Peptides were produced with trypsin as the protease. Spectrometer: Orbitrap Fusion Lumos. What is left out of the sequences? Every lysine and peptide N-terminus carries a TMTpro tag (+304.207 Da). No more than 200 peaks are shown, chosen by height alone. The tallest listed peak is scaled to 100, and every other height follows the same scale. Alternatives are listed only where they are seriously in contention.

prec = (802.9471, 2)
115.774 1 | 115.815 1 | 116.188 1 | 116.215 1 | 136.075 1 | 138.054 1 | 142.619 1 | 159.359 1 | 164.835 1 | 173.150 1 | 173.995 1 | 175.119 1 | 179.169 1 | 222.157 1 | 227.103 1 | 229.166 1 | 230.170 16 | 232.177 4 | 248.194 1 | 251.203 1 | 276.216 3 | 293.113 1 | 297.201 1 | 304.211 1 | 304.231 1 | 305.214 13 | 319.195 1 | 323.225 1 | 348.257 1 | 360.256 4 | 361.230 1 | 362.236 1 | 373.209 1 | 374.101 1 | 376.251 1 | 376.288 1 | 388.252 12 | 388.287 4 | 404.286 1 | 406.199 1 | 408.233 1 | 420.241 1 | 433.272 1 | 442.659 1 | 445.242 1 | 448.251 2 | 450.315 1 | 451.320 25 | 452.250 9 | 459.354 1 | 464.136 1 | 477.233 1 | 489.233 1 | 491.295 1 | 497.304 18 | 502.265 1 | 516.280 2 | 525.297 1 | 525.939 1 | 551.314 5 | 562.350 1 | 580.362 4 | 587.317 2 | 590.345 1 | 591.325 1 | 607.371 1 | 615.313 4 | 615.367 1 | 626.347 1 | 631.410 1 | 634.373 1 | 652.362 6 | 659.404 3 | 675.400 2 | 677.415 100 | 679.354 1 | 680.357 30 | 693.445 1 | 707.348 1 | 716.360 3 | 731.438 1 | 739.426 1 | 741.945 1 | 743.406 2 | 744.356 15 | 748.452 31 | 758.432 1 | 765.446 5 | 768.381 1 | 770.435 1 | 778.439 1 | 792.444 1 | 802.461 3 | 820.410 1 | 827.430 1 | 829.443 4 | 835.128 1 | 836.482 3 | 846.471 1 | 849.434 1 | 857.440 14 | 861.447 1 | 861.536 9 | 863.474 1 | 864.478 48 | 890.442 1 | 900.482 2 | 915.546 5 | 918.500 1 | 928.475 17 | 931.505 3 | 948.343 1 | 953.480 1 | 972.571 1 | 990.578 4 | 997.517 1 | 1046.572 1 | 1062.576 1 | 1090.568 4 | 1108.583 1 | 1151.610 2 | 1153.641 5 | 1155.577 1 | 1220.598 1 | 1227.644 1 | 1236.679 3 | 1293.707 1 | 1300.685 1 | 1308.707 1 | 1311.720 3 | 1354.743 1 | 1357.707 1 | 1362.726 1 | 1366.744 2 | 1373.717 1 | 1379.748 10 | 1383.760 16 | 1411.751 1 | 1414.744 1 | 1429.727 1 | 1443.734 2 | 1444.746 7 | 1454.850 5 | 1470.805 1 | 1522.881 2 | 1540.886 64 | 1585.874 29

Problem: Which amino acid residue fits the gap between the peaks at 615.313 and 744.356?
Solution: They sit 129.043 apart, and that matches glutamate (E) (residue mass 129.043).

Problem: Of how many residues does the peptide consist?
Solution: The peptide is 8 residues long.

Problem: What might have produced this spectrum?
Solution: M(ox)YELAPEK, probability 0.99

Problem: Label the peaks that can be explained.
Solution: 136.075 imm(Y) | 305.214 tag ion | 406.199 int YEL | 451.320 y1 | 452.250 b1 | 477.233 int YELA | 551.314 b2-CH4SO | 562.350 y2-H2O | 580.362 y2 | 587.317 a2 | 615.313 b2 | 659.404 y3-H2O | 677.415 y3 | 680.357 b3-CH4SO | 716.360 a3 | 744.356 b3 | 748.452 y4 | 829.443 a4 | 857.440 b4 | 861.536 y5 | 864.478 b5-CH4SO | 900.482 a5 | 928.475 b5 | 972.571 y6-H2O | 990.578 y6 | 1090.568 b7-CH4SO | 1153.641 y7

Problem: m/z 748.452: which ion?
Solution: Peak at m/z 748.452, assigned y4: the last 4 residues (APEK), charge 1+.

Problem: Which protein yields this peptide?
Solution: Phosphatidylinositol-glycan-specific phospholipase D (Gpld1, O70362), residues 690 to 697.